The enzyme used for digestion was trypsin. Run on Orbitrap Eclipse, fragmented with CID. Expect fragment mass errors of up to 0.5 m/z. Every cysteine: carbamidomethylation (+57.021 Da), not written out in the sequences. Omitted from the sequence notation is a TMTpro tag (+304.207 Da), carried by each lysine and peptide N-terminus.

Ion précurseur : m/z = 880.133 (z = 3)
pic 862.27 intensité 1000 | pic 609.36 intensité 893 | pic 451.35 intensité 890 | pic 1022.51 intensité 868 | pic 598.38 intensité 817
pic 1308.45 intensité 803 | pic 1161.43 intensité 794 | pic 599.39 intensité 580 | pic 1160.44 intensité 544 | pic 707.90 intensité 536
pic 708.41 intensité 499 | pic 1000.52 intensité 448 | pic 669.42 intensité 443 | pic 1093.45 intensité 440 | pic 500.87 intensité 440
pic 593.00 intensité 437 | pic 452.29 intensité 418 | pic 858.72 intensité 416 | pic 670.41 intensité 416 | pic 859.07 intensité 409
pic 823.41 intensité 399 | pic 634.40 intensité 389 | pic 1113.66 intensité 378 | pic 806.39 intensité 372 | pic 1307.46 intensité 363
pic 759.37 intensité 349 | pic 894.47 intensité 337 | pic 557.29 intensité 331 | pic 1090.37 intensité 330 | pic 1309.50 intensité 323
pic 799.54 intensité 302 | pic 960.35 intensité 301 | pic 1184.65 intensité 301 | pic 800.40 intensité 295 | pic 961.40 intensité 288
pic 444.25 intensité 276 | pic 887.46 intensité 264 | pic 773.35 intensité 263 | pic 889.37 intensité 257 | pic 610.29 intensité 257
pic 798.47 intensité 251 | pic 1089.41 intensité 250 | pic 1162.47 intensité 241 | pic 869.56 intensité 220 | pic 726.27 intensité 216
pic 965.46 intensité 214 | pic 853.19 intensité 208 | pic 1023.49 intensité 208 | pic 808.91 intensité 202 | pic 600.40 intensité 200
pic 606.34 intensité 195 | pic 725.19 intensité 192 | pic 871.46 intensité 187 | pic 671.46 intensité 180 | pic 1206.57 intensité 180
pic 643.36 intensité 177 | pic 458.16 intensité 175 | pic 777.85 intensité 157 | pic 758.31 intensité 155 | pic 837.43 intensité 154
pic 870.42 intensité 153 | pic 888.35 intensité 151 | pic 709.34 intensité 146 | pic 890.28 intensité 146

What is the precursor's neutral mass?
2637.377 Da; that is (m/z − 1.00728) times 3.

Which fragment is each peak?
y5 = 609.36, y6 +V = 708.41, y7 +D = 823.41, y8 +A = 894.47, y9 +A = 965.46, y10 +G = 1022.51, y11 +A = 1093.45, y12 +L = 1206.57, b3 +GED = 606.34, b6 +PLA = 887.46, b6^2+ = 444.25, b7 +I = 1000.52, b8 +L = 1113.66, b9 +A = 1184.65, b10^2+ +T = 643.36, b12^2+ +M[+15.9949]L = 773.35, b13^2+ +A = 808.91, b14^2+ +G = 837.43, b5-18 = 798.47, b6-18 = 869.56, b11-18^2+ = 707.90, y5 isotope = 610.29, y6 isotope = 709.34, b6-18 isotope = 870.42, b6 isotope = 888.35, y10 isotope = 1023.49

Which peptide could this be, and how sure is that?
GEDPLAILATM[+15.9949]LAGAADVPAHER
Conf.: 0.99
Close rivals: nothing close

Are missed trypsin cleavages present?
No missed sites.

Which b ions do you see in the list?
b3, b6, b7, b8, b9, b10, b12, b13 and b14.

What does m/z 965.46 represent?
The annotation at m/z 965.46 is y9, which stands for the last 9 residues (AADVPAHER), charge 1+.

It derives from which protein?
UDP-N-acetylmuramoyl-L-alanyl-D-glutamate--2,6-diaminopimelate ligase (murE, A0A291Q6H7), residues 422 to 444.